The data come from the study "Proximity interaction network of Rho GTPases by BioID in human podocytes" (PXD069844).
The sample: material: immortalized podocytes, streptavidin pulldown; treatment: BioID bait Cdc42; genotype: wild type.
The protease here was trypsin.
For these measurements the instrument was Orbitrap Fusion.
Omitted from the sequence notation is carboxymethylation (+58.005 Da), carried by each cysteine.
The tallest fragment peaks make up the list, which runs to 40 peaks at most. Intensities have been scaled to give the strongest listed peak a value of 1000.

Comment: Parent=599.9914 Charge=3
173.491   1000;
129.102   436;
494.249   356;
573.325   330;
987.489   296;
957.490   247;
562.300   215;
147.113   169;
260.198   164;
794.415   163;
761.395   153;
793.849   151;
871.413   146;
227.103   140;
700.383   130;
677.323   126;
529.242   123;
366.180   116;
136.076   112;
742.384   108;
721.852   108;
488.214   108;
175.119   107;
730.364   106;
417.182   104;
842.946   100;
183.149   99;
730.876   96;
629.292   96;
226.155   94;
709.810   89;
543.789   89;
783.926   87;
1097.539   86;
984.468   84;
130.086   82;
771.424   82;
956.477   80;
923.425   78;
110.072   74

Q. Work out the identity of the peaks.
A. y1-H2O = 129.10, y1-NH3 = 130.09, y1 = 147.11, a2 = 183.15, y2 = 260.20, y15^3 = 562.30, y5 = 573.33, y13-NH3^2 = 721.85, y13^2 = 730.36, y14^2 = 794.42, y15^2 = 842.95, b9 = 984.47, b10 = 1097.54

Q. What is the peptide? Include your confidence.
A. LPKEEDSANLKPSELK, 0.99